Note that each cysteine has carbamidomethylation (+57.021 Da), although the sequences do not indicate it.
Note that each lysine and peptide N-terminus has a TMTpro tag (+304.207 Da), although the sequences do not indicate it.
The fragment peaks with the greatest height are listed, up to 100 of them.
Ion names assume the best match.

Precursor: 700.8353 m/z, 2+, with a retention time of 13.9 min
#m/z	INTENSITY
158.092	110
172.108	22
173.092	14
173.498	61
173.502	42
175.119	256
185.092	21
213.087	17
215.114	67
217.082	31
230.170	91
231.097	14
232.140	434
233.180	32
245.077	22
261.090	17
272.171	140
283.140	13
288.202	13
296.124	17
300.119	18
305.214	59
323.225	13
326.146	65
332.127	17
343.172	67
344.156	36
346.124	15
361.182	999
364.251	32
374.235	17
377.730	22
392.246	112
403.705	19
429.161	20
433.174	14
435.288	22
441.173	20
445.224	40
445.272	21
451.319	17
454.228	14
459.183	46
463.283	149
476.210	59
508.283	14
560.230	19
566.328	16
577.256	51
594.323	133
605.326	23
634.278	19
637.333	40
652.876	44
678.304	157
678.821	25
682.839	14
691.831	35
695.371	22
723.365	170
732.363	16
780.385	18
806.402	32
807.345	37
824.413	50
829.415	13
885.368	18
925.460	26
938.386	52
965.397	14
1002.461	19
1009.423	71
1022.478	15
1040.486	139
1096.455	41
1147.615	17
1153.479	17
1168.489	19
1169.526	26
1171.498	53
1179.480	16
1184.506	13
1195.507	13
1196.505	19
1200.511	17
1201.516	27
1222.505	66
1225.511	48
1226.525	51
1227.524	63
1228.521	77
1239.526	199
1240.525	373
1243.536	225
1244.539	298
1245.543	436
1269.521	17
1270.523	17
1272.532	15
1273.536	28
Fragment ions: y1 +R at 175.119 | y2 +G at 232.140 | y3 +E at 361.182 | y4 +D at 476.210 | y5 +T at 577.256 | y6 +T at 678.304 | y7 +E at 807.345 | y8 +M at 938.386 | y9 +A at 1009.423 | b1 +S at 392.246 | b2 +A at 463.283 | b3 +M at 594.323 | b4 +E at 723.365 | b5 +T at 824.413 | b6 +T at 925.460 | b7 +D at 1040.486 | b8 +E at 1169.526 | y1-NH3 at 158.092 | y2-NH3 at 215.114 | y3-H2O at 343.172 | y3-NH3 at 344.156 | y4-NH3 at 459.183 | y5-NH3 at 560.230 | b2-H2O at 445.272 | b5-H2O at 806.402 | b7-H2O at 1022.478 | a1 at 364.251 | a2 at 435.288 | a3 at 566.328 | a4 at 695.371 | prec-H2O++ at 691.831 | int ET-H2O at 213.087 | int TD at 217.082 | int ET at 231.097 | int DE at 245.077 | int ME at 261.090 | int AME at 332.127 | int TDE at 346.124 | int AMET at 433.174 | whole tag at 305.214
Best match: SAMETTDEGR
Estimated confidence: near certain
Runners-up: n/a
Modified residues: only the fixed ones; Calculated monoisotopic mass: 1399.6574 Da; Precursor mass error: -1.0 ppm; Explained intensity: 54%; Cleavages seen: 9 of 9; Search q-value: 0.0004; Protein: RB1-inducible coiled-coil protein 1 (Rb1cc1, D3ZHK4); Stretches of unproven order: none

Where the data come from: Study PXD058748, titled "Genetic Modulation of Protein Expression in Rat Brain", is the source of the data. Material from Rattus norvegicus was analysed. Sample details: material: whole brain. The digest was prepared with trypsin. Instrument: Orbitrap Fusion, HCD.